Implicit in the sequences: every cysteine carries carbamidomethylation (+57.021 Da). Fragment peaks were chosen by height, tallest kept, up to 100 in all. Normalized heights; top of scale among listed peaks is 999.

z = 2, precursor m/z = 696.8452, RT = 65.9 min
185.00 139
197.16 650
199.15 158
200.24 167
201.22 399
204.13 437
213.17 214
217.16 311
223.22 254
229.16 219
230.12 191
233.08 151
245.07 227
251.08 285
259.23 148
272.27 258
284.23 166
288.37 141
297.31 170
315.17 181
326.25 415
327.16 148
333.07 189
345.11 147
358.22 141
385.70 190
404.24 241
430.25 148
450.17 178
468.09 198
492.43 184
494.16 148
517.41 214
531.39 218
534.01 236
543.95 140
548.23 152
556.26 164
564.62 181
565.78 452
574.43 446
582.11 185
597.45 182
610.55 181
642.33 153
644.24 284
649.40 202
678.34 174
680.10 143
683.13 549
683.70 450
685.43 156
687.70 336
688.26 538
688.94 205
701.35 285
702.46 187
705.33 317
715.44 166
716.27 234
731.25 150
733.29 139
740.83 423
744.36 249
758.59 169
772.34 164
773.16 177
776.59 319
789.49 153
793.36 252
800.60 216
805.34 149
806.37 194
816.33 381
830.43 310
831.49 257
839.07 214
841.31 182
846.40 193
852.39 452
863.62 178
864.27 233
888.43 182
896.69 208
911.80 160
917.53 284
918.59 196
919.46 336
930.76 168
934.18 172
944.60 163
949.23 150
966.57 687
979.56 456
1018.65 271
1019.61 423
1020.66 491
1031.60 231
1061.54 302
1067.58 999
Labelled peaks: [(204.13, "y2 +GK"), (333.07, "y3 +E"), (404.24, "y4 +A"), (517.41, "y5 +L"), (574.43, "y6 +G"), (705.33, "y7 +M"), (852.39, "y8 +F"), (966.57, "y9 +N"), (1067.58, "y10 +T"), (197.16, "b2 +PV"), (326.25, "b3 +E"), (687.70, "p-H2O++")]
Candidates, best first:
- PVETNFMGLAEGK (almost certain)
PTMs: none
Formula: C61H97N15O20S
Precursor mass error: +0.2 ppm
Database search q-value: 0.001
From protein: Rho GTPase-activating protein 31 (Arhgap31, A6X8Z5)
Protein's organism: Mus musculus
Order not shown by the fragments: P1-V2, G12-K13

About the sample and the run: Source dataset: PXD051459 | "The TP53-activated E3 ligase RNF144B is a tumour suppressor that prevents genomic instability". The sample comes from Mus musculus. Sample conditions: material: oncogene-expressing (E1A, HRas G12V) mouse embryonic fibroblasts; genotype: Rnf144b knockdown (shRNA); medium: DMEM with 10% FBS. The proteins were cleaved with trypsin. MS2 spectra: HCD, acquired on Orbitrap Eclipse. Fragment masses are of low resolution, good to about 0.5 m/z.